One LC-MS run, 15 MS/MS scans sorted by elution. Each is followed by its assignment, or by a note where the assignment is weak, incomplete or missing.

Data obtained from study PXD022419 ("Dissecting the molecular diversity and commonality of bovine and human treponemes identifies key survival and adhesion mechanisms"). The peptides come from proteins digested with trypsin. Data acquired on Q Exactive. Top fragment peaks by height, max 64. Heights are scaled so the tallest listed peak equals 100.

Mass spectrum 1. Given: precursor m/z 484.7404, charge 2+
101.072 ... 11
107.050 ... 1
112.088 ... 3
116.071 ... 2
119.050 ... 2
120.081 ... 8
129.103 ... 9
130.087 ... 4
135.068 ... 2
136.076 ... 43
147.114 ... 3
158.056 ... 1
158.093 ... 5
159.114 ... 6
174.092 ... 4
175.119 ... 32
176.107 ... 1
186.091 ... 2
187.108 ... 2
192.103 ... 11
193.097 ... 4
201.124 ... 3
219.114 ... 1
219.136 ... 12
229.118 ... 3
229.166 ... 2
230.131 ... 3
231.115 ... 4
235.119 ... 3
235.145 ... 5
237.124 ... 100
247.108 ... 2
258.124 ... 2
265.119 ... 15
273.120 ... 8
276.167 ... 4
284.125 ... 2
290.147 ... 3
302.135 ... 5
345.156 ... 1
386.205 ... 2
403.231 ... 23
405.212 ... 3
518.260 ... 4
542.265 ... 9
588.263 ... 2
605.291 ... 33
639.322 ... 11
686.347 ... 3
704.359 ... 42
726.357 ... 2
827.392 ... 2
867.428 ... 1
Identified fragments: 175.119: y1+ +R | 290.147: y2+ +D | 403.231: y3+ +I | 518.260: y4+ +D | 605.291: y5+ +S | 704.359: y6+ +V | 867.428: y7+ +Y | 265.119: b2+ +TY | 158.093: y1-NH3+ | 273.120: y2-NH3+ | 386.205: y3-NH3+ | 588.263: y5-NH3+ | 686.347: y6-H2O+ | 247.108: b2-H2O+ | 237.124: a2+ | 159.114: internal VS-CO | 187.108: internal VS | 201.124: internal DI-CO | 229.118: internal DI | 284.125: internal VSD-H2O | 302.135: internal VSD | 112.088: immonium R-NH3 | 136.076: immonium Y
Hits:
* TYVSDIDR (0.99)
Order not shown by the fragments: none

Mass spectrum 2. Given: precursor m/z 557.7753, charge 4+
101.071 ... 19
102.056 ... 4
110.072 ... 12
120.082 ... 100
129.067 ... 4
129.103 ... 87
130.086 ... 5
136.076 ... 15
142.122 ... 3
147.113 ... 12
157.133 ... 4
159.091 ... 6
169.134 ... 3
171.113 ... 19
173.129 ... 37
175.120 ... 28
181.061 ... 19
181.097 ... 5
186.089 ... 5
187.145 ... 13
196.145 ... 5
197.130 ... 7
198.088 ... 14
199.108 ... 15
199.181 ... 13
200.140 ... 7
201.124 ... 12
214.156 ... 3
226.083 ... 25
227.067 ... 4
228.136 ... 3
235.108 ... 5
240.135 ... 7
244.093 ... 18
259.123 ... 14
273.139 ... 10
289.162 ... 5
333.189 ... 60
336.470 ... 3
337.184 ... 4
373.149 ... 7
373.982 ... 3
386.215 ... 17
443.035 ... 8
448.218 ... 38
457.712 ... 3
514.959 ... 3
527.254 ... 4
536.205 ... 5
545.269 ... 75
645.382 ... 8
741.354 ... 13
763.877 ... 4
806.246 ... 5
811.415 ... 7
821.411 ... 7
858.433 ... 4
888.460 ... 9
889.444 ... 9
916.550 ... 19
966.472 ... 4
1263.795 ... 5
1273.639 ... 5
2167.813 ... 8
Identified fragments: 175.120: y1+ +R | 333.189: y3+ +GT | 448.218: y4+ +D | 545.269: y5+ +P | 273.139: y5++ | 337.184: y6++ +K | 858.433: y8+ +GQ | 763.877: y14++ | 244.093: b2+ +QD | 527.254: y5-H2O+ | 811.415: y15-H2O++ | 226.083: b2-H2O+ | 227.067: b2-NH3+ | 373.149: b3-H2O+ | 101.071: a1+ | 171.113: internal PT-CO | 181.097: internal PT-H2O | 186.089: internal GQ | 199.108: internal PT | 200.140: internal IN-CO | 228.136: internal IN | 120.082: immonium F
Hits:
* QDFPTINDRAPDGQKPDGTR (0.90)
Order not shown by the fragments: Q1-D2, F3-I6, N7-D12, G13-Q14, G18-T19

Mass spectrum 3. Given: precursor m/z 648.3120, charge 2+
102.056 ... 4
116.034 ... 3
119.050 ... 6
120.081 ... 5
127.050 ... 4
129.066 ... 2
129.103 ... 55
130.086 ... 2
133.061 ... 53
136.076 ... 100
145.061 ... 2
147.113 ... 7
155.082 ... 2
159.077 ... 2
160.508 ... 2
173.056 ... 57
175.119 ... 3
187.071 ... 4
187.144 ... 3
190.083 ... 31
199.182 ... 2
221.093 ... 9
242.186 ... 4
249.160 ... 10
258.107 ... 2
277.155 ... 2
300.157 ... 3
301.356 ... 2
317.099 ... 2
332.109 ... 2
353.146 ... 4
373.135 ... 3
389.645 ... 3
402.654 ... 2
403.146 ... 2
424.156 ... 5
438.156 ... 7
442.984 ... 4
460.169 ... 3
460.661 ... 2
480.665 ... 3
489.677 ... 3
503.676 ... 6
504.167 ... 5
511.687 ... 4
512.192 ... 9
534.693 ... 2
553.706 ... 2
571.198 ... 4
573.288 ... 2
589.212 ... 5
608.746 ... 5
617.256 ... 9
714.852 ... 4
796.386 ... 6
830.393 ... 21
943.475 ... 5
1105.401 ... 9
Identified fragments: 133.061: y1+ +N | 190.083: y2+ +G | 353.146: y3+ +Y | 242.186: b2+ +IK | 573.288: b5+ +TDD | 830.393: b8+ +AGE | 943.475: b9+ +L | 116.034: y1-NH3+ | 173.056: y2-NH3+ | 129.066: internal AG | 159.077: internal DA-CO | 187.071: internal DA | 221.093: internal YG | 249.160: internal LY-CO | 258.107: internal AGE | 277.155: internal LY | 300.157: internal GEL | 332.109: internal TDD | 373.135: internal DAGE | 403.146: internal TDDA | 102.056: immonium E | 136.076: immonium Y
Hits:
* IKTDDAGELYGN (0.99)
Order not shown by the fragments: I1-K2, T3-D5, A6-E8

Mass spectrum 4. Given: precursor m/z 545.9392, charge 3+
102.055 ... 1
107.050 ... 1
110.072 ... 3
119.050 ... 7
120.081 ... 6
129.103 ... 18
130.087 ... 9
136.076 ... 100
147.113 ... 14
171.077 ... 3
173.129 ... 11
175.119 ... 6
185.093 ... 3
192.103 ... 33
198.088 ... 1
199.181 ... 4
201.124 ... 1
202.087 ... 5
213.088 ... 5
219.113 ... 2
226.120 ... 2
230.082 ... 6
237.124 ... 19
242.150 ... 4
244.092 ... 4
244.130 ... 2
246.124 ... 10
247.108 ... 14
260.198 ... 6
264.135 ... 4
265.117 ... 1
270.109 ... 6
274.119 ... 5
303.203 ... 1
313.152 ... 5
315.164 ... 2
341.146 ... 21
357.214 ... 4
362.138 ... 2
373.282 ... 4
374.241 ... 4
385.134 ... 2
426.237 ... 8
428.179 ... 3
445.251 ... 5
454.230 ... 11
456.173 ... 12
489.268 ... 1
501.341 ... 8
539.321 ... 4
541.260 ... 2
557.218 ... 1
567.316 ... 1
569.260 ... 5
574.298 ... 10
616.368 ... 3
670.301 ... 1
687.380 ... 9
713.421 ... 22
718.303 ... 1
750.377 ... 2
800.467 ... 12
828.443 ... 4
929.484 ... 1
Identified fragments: 147.113: y1+ +K | 303.203: y3+ +GV | 374.241: y4+ +A | 489.268: y5+ +D | 750.377: y7+ +NF | 244.130: b2+ +KD | 129.103: y1-H2O+ | 130.087: y1-NH3+ | 357.214: y4-NH3+ | 226.120: b2-H2O+ | 341.146: b3-NH3+ | 171.077: b3-NH3++ | 454.230: b4-NH3+ | 313.152: b6-H2O++ | 120.081: immonium F
Hits:
* KDNIGDSGVNFDAGVK (0.90)
Order not shown by the fragments: K1-D2, N3-V9, N10-F11, G14-V15
Another precursor seems to contribute: YTDPDGAILK/2 at m/z 546.78, with 260.198: y2+ | 265.117: b2+ | 373.282: y3+ | 501.341: y5+ | 616.368: y6+ | 713.421: y7+ | 828.443: y8+

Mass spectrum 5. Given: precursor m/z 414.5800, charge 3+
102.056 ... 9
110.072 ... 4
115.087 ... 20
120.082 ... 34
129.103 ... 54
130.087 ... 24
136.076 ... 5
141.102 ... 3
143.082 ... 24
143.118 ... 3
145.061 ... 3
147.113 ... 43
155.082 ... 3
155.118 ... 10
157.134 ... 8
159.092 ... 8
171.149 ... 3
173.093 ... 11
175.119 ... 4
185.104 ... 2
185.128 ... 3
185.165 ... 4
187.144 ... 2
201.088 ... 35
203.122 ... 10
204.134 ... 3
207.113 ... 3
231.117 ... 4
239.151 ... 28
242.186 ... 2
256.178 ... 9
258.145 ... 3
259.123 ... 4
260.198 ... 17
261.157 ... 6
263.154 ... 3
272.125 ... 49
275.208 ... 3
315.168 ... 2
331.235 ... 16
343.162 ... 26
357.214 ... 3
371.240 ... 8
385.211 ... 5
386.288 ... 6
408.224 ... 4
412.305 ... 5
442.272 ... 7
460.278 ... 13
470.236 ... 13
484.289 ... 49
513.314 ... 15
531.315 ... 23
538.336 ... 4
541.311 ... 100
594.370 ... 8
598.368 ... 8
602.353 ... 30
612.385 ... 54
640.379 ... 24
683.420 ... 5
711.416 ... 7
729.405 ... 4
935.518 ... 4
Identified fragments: 147.113: y1+ +K | 260.198: y2+ +I | 331.235: y3+ +A | 460.278: y4+ +E | 531.315: y5+ +A | 602.353: y6+ +A | 256.178: b2+ +VR | 484.289: b4+ +ID | 541.311: b5+ +G | 640.379: b6+ +V | 711.416: b7+ +A | 129.103: y1-H2O+ | 130.087: y1-NH3+ | 242.186: y2-H2O+ | 442.272: y4-H2O+ | 239.151: b2-NH3+ | 513.314: a5+ | 612.385: a6+ | 683.420: a7+ | 115.087: internal AA-CO | 143.082: internal AA | 157.134: internal AI-CO | 173.093: internal AE-CO | 185.128: internal AI | 201.088: internal AE | 272.125: internal DGV | 343.162: internal DGVA | 385.211: internal IDGV | 102.056: immonium E
Hits:
* VRIDGVAAEAIK (0.99)
Order not shown by the fragments: V1-R2, I3-D4

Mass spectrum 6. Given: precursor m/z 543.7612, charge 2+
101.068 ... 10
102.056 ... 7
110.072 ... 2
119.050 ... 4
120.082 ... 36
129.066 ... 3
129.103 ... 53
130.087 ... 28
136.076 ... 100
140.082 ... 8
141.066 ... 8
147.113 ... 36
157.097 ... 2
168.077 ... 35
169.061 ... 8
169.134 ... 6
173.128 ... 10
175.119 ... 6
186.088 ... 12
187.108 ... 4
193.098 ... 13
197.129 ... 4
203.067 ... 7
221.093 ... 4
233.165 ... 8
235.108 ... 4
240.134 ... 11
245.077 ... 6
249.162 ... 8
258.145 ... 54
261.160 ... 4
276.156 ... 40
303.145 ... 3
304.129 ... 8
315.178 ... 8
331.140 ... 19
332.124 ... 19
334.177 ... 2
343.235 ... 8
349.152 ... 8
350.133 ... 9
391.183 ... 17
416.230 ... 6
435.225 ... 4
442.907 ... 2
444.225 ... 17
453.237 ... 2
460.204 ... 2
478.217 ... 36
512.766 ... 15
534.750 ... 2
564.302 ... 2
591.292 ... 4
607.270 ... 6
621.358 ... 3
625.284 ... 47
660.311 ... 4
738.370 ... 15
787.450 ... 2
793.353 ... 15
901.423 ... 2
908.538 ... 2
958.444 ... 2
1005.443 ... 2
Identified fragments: 147.113: y1+ +K | 276.156: y2+ +E | 391.183: y3+ +D | 478.217: y4+ +S | 625.284: y5+ +F | 738.370: y6+ +L | 186.088: b2+ +QG | 349.152: b3+ +Y | 129.103: y1-H2O+ | 130.087: y1-NH3+ | 258.145: y2-H2O+ | 460.204: y4-H2O+ | 607.270: y5-H2O+ | 168.077: b2-H2O+ | 169.061: b2-NH3+ | 331.140: b3-H2O+ | 332.124: b3-NH3+ | 444.225: b4-H2O+ | 591.292: b5-H2O+ | 793.353: b7-H2O+ | 534.750: precursor-H2O++ | 193.098: internal GY-CO | 203.067: internal SD | 221.093: internal GY | 233.165: internal LF-CO | 235.108: internal FS | 245.077: internal DE | 261.160: internal LF | 334.177: internal GYL | 350.133: internal FSD | 102.056: immonium E | 120.082: immonium F | 136.076: immonium Y
Hits:
* QGYLFSDEK (0.99)
Order not shown by the fragments: Q1-G2

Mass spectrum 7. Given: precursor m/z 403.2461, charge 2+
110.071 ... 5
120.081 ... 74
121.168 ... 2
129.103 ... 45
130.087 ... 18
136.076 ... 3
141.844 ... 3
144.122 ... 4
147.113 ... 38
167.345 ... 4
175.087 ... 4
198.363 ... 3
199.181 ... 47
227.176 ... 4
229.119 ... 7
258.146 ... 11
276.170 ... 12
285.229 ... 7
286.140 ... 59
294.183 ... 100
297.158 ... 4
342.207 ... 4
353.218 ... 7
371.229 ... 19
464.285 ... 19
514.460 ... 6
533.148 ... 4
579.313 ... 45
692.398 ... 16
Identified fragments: 147.113: y1+ +K | 294.183: y2+ +F | 464.285: y4+ +GI | 579.313: y5+ +D | 692.398: y6+ +L | 227.176: b2+ +IL | 342.207: b3+ +D | 129.103: y1-H2O+ | 130.087: y1-NH3+ | 276.170: y2-H2O+ | 199.181: a2+ | 229.119: internal LD | 286.140: internal LDG | 120.081: immonium F
Hits:
* ILDGIFK (0.50)
* ILDGLFK (0.50)
The I/L forms fit the peaks equally well.

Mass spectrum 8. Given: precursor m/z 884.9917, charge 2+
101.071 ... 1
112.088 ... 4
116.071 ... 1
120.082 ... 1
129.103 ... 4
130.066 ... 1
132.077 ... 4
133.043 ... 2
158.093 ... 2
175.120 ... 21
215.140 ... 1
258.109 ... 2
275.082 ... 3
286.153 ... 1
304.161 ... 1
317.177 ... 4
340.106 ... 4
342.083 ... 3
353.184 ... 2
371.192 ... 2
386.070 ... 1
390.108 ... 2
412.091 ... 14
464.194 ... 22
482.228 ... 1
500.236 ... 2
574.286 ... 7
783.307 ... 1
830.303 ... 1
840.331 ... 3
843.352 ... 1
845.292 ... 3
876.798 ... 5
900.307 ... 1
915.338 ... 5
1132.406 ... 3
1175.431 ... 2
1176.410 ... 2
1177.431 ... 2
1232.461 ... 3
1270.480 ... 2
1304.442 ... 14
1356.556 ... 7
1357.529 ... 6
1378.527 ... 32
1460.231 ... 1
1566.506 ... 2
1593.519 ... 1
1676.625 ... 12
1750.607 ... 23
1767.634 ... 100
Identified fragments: 574.286: y5+ | 371.192: b3+ +ELQ | 500.236: b4+ +E | 129.103: y1-H2O+ | 353.184: b3-H2O+ | 482.228: b4-H2O+ | 215.140: a2+ | 101.071: immonium Q
Hits:
* ELQEIIDIKIPENSK (0.60)
* something unlisted (0.40)

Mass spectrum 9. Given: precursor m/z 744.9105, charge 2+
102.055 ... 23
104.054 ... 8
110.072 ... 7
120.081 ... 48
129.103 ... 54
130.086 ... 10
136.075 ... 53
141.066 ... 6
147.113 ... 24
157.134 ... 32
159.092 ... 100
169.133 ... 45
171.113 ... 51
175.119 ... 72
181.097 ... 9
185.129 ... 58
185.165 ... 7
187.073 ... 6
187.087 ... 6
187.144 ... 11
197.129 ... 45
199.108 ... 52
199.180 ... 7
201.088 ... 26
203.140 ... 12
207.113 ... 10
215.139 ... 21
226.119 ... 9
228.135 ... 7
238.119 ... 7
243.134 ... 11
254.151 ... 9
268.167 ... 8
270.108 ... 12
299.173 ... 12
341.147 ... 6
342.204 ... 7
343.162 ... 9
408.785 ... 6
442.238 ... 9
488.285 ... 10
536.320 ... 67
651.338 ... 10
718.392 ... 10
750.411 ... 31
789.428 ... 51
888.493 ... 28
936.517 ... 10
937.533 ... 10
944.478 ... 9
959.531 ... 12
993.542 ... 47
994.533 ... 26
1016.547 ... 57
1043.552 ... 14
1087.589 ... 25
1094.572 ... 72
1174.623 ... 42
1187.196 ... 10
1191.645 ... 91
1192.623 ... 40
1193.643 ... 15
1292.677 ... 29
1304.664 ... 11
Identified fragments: 175.119: y1+ +R | 536.320: y4+ +LTF | 651.338: y5+ +D | 750.411: y6+ +V | 936.517: y8+ +SV | 993.542: y9+ +G | 1094.572: y10+ +T | 1191.645: y11+ +P | 1292.677: y12+ +T | 197.129: b2+ +VP | 1174.623: y11-NH3+ | 169.133: a2+ | 343.162: internal PTGS | 120.081: immonium F
Hits:
* VPTPTGSVVDLTFR (0.99)
Order not shown by the fragments: V1-P2, S7-V8, L11-F13

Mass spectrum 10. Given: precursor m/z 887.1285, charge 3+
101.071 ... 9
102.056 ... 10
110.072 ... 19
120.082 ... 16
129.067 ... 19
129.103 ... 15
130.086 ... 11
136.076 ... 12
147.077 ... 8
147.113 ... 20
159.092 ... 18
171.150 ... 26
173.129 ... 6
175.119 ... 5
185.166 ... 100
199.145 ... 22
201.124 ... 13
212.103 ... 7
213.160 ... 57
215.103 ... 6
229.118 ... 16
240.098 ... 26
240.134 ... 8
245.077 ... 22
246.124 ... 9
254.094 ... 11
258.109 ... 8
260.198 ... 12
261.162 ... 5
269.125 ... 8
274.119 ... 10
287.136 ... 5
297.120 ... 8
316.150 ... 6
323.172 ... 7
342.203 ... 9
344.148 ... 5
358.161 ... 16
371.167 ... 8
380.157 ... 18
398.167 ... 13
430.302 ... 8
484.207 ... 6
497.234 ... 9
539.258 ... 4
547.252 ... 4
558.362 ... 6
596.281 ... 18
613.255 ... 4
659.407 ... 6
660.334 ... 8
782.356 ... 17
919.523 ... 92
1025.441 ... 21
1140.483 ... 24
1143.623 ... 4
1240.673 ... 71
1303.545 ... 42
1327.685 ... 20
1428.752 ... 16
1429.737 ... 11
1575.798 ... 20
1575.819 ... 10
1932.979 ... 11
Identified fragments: 147.113: y1+ +K | 260.198: y2+ +I | 430.302: y4+ +GL | 558.362: y5+ +Q | 659.407: y6+ +T | 919.523: y8+ +PY | 1143.623: y10+ +SH | 1240.673: y11+ +P | 1428.752: y13+ +TS | 1575.819: y14+ +F | 1932.979: y17+ +DEL | 213.160: b2+ +IV | 342.203: b3+ +E | 129.103: y1-H2O+ | 130.086: y1-NH3+ | 185.166: a2+ | 173.129: internal TV-CO | 201.124: internal TV | 215.103: internal VD | 229.118: internal VE | 240.098: internal EQ-H2O | 245.077: internal DE | 258.109: internal EQ | 261.162: internal LF | 269.125: internal QGT-H2O | 287.136: internal QGT | 316.150: internal TVD | 344.148: internal VDE | 358.161: internal DEL | 547.252: internal PYTQG | 660.334: internal PYTQGL | 101.071: immonium Q | 102.056: immonium E | 110.072: immonium H | 120.082: immonium F | 136.076: immonium Y
Hits:
* IVEQGTVDELFTSPSHPYTQGLIK (0.99)
Order not shown by the fragments: I1-V2, Q4-V7, D8-L10, T12-S13, S15-H16, P17-Y18, G21-L22

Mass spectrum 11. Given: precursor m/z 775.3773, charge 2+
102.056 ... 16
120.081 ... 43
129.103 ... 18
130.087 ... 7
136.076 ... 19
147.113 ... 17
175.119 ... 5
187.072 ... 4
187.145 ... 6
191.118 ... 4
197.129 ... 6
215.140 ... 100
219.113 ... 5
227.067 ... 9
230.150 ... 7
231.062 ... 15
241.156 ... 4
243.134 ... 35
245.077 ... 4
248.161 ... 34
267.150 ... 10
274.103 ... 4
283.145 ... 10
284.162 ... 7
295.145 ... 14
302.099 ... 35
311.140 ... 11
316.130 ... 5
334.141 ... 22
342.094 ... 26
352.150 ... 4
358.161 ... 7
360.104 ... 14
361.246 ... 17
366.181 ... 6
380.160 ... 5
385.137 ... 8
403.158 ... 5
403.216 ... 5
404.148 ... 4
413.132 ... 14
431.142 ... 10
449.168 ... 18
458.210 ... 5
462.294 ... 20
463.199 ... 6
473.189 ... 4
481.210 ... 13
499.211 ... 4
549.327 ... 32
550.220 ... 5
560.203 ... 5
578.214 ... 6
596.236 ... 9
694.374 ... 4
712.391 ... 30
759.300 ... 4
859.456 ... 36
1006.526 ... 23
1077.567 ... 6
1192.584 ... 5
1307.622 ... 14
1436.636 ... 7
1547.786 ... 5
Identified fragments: 147.113: y1+ +K | 248.161: y2+ +T | 361.246: y3+ +L | 462.294: y4+ +T | 549.327: y5+ +S | 712.391: y6+ +Y | 859.456: y7+ +F | 1006.526: y8+ +F | 1077.567: y9+ +A | 1192.584: y10+ +D | 1307.622: y11+ +D | 243.134: b2+ +IE | 358.161: b3+ +D | 473.189: b4+ +D | 129.103: y1-H2O+ | 130.087: y1-NH3+ | 230.150: y2-H2O+ | 694.374: y6-H2O+ | 215.140: a2+ | 187.072: internal DA | 191.118: internal AF-CO | 219.113: internal AF | 227.067: internal ED-H2O | 231.062: internal DD | 245.077: internal ED | 267.150: internal FF-CO | 283.145: internal FY-CO | 295.145: internal FF | 302.099: internal DDA | 311.140: internal FY | 334.141: internal DAF | 342.094: internal EDD-H2O | 352.150: internal YST | 360.104: internal EDD | 366.181: internal AFF | 403.216: internal STLT | 431.142: internal EDDA | 449.168: internal DDAF | 458.210: internal FFY | 481.210: internal DAFF | 102.056: immonium E | 120.081: immonium F | 136.076: immonium Y
Hits:
* IEDDAFFYSTLTK (0.99)
Order not shown by the fragments: I1-E2

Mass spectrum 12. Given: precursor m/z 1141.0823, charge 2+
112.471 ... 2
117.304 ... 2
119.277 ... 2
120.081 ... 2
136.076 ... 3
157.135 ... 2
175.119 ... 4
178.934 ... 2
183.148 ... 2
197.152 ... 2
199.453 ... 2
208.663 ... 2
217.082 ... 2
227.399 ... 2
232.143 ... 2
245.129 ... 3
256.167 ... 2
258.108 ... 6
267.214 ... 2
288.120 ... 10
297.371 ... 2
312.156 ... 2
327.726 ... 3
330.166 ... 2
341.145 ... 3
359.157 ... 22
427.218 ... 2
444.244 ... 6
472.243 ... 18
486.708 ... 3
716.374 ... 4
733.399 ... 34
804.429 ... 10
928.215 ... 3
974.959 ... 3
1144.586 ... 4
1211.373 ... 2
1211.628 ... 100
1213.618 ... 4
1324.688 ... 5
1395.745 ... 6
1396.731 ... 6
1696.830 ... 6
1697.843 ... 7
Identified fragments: 175.119: y1+ +R | 232.143: y2+ +G | 733.399: y7+ | 804.429: y8+ +A | 1211.628: y11+ +PFY | 1324.688: y12+ +L | 1395.745: y13+ +A | 1696.830: y16+ +GED | 330.166: b3+ +ITD | 472.243: b5+ +AA | 716.374: y7-NH3+ | 312.156: b3-H2O+ | 444.244: a5+ | 217.082: internal TD | 245.129: internal PF | 256.167: internal AAI | 258.108: internal DAA | 288.120: internal TDA | 359.157: internal TDAA | 120.081: immonium F | 136.076: immonium Y | 1697.843: y16+ 13C
Hits:
* ITDAAIGEDALPFYAPIGFSGR (0.90)
Order not shown by the fragments: I1-D3, G7-D9, P12-Y14, P16-S20

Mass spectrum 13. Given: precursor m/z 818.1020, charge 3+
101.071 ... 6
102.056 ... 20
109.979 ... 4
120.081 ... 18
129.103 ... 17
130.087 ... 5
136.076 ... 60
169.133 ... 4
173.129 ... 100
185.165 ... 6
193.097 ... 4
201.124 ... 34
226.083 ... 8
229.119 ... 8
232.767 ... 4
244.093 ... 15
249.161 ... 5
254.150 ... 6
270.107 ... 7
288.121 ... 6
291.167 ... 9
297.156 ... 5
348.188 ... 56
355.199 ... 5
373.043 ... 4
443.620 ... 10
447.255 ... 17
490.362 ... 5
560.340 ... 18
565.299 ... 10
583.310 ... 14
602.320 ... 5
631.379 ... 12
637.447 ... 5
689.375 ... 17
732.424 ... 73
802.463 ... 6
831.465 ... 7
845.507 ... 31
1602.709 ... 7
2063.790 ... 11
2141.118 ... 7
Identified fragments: 291.167: y3+ +GSK | 348.188: y4+ +G | 447.255: y5+ +V | 560.340: y6+ +L | 631.379: y7+ +A | 732.424: y8+ +T | 845.507: y9+ +I | 201.124: b2+ +TV | 129.103: y1-H2O+ | 130.087: y1-NH3+ | 583.310: b6-H2O+ | 173.129: a2+ | 226.083: internal EN-H2O | 229.119: internal VE | 244.093: internal EN | 270.107: internal EGT-H2O | 288.121: internal EGT | 102.056: immonium E | 136.076: immonium Y
Hits:
* TVEGTLISLENETGYITALVGGSK (0.90)
Order not shown by the fragments: T1-V2, E3-Y15, G22-K24

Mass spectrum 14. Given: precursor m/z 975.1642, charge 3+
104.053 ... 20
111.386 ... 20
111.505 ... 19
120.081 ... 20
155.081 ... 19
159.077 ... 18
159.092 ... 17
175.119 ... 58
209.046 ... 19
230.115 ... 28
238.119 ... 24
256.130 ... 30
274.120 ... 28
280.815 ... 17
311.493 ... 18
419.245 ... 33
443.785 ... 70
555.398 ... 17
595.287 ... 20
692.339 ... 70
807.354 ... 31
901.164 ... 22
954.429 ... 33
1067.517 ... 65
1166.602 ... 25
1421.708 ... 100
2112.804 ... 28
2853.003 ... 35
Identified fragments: 175.119: y1+ +R | 419.245: y3+ +MI | 692.339: y6+ +TGD | 807.354: y7+ +D | 954.429: y8+ +F | 1067.517: y9+ +L | 1166.602: y10+ +V | 1421.708: y13+ +PGT | 159.077: b2+ +TG | 230.115: b3+ +A | 155.081: internal PG | 238.119: internal PGT-H2O | 256.130: internal PGT | 274.120: internal LC[+57.0215] | 104.053: immonium M | 120.081: immonium F
Hits:
* TGAVLC[+57.0215]LIDLDTVMPGTVLFDTGDMIR (0.90)
Order not shown by the fragments: T1-G2, V4-M14, P15-T17, T22-D24, M25-I26

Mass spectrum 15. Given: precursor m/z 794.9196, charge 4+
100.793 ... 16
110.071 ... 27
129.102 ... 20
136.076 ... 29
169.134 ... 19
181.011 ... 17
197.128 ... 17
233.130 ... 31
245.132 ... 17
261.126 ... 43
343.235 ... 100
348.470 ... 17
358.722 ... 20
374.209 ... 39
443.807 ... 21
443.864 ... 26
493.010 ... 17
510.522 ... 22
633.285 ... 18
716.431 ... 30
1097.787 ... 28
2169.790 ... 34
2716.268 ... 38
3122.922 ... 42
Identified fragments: 343.235: y3+ +PVK | 716.431: y6+ +PYL | 358.722: y6++ | 261.126: b2+ +M[+15.9949]L | 374.209: b3+ +L | 129.102: y1-H2O+ | 197.128: b2-CH4SO+ | 233.130: a2+ | 245.132: internal LM | 110.071: immonium H | 136.076: immonium Y
Hits:
* M[+15.9949]LLEDYSQDVLMLMLHASALGLPYLPVK (0.60)
* something unlisted (0.40)